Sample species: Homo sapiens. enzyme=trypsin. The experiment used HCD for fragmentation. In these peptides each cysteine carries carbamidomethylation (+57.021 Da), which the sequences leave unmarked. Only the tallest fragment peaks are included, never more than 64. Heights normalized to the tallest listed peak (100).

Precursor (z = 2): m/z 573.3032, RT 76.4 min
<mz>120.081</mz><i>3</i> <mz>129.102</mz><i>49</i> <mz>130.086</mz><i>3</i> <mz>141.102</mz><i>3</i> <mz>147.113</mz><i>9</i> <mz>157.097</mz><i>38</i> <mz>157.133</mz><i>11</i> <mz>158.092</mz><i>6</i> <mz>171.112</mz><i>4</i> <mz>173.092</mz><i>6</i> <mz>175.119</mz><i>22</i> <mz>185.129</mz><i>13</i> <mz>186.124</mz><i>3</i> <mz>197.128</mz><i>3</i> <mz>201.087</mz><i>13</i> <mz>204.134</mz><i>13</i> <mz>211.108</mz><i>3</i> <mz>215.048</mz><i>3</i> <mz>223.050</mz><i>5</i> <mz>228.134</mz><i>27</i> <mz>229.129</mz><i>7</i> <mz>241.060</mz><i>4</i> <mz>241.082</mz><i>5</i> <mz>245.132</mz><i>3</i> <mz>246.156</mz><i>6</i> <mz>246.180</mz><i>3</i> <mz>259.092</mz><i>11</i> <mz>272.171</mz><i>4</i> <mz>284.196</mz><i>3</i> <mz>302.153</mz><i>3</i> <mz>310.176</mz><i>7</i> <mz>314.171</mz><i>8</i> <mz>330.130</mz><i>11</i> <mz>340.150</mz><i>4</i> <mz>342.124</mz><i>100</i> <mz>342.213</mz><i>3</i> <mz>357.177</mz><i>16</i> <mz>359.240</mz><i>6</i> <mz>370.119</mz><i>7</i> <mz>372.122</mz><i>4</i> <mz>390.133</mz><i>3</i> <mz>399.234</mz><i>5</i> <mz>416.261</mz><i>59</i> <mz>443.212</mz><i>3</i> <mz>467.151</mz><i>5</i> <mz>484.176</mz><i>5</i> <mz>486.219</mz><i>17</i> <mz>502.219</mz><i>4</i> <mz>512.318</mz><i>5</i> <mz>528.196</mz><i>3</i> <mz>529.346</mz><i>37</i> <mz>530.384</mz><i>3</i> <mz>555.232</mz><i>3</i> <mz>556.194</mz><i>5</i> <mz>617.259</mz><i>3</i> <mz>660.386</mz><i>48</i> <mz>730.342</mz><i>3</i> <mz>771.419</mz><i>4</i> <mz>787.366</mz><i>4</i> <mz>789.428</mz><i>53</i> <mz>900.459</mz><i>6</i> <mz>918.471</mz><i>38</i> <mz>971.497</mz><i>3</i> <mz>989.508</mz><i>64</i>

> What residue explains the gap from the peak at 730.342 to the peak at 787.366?
A residue mass of 57.021, that of glycine (G), matches the observed gap of 57.024.

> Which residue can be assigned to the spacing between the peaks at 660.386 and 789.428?
A difference of 129.042 is observed; it matches glutamate (E), residue mass 129.043.

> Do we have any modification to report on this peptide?
Yes, the peptide is modified: carbamylation on the N-terminus.

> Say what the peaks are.
y1 +R at 175.119, y2 +A at 246.156, y3 +L at 359.240, y4 +G at 416.261, y5 +L at 529.346, y6 +M at 660.386, y7 +E at 789.428, y8 +E at 918.471, y9 +A at 989.508, b1 +[+43.0058]-L at 157.097, b2 +A at 228.134, b3 +E at 357.177, b4 +E at 486.219, b5 +M at 617.259, b6 +L at 730.342, b7 +G at 787.366, y1-NH3 at 158.092, y2-NH3 at 229.129, y3-NH3 at 342.213, y4-NH3 at 399.234, y5-NH3 at 512.318, y7-H2O at 771.419, a1 at 129.102, int(LA-CO) at 157.133, int(LG) at 171.112, int(AE-CO) at 173.092, int(LA) at 185.129, int(AE) at 201.087, int(EE-H2O) at 241.082, int(ML) at 245.132, int(EE) at 259.092, int(LGL) at 284.196, int(MLG) at 302.153, int(AEE) at 330.130, int(EEM-H2O) at 372.122, int(EEM) at 390.133

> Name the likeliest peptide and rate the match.
[+43.0058]-LAEEMLGLAR
Posterior probability: 99%

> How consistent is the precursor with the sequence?
The calculated m/z equals 573.3028; accordingly, the error equals +0.7 ppm.

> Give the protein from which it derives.
Vesicle transport protein USE1 (USE1, Q9NZ43), residues 172 to 181.

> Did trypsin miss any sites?
There are none.